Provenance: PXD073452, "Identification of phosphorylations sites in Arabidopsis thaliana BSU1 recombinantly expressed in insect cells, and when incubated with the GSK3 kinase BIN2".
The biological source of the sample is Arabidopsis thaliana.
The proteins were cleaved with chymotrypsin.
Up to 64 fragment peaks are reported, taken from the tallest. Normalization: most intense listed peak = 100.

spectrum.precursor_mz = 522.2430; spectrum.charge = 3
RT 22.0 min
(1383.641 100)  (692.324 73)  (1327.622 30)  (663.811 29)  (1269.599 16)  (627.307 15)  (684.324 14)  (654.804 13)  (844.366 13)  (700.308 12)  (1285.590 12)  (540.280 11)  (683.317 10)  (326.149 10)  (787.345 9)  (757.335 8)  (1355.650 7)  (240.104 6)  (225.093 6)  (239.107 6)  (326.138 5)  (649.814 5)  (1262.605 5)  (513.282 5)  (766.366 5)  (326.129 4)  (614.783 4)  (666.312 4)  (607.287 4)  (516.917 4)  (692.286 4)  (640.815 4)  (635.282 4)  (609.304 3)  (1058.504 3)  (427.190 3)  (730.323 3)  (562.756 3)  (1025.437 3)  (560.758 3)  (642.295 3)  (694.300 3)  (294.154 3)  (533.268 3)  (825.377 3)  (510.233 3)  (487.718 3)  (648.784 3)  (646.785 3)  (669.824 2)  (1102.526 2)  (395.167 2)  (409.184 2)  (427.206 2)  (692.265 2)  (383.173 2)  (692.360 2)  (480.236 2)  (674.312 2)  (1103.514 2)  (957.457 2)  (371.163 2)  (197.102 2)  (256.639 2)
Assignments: 197.102 is a2, 239.107 is y2, 326.149 is b3, 409.184 is b4-H2O, 427.190 is b4, 540.280 is b5, 560.758 is y14-H2O²⁺, 609.304 is b6-H2O, 627.307 is b6, 654.804 is b16-H2O²⁺, 663.811 is b16²⁺, 666.312 is b7-H2O, 683.317 is b17-H2O²⁺, 684.324 is b7, 692.324 is b17²⁺, 730.323 is y17-H2O²⁺, 1025.437 is y13, 1269.599 is b15, 1355.650 is a17, 1383.641 is b17
Proposed sequence: SHTTISGGGSRGGGGGGY
Certainty: 0.90
Mods: none
Chemical formula: C62H97N23O25
Monoisotopic mass: 1563.7026 Da
Share of listed intensity explained: 61%
Peptide ends: one end was not made by the enzyme
Residues whose order the peaks leave open: S1-T3, G8-G15